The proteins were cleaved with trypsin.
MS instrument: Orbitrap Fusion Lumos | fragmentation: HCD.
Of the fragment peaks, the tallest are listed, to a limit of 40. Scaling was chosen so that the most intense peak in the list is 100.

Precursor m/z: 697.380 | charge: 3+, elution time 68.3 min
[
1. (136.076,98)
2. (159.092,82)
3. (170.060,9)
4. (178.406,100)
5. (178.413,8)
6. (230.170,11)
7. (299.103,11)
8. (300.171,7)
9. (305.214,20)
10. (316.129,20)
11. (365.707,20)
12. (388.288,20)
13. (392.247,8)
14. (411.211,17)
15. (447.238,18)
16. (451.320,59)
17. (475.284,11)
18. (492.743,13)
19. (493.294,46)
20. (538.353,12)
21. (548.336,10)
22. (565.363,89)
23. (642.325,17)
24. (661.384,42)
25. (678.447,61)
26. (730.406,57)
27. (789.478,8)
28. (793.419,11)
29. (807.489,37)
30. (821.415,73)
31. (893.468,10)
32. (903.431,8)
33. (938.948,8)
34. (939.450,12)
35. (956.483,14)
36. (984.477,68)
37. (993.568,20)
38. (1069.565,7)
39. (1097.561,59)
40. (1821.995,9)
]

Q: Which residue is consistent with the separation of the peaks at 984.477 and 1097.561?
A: The gap amounts to 113.084; the matching residue is leucine or isoleucine (L/I) at residue mass 113.084.

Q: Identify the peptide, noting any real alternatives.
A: {"[TMTpro]-STPAC[Carbamidomethyl]YLWELNK[TMTpro]": 0.99}

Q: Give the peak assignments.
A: 136.076 = imm. Y | 159.092 = imm. W | 300.171 = internal-LW | 305.214 = tag ion | 316.129 = internal-WE | 392.247 = b1 | 451.320 = y1 | 475.284 = b2-H2O | 493.294 = b2 | 548.336 = y2-NH3 | 565.363 = y2 | 661.384 = b4 | 678.447 = y3 | 789.478 = y4-H2O | 793.419 = a5 | 807.489 = y4 | 821.415 = b5 | 956.483 = a6 | 984.477 = b6 | 993.568 = y5 | 1069.565 = a7 | 1097.561 = b7

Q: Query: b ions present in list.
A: b1, b2, b4, b5, b6 and b7.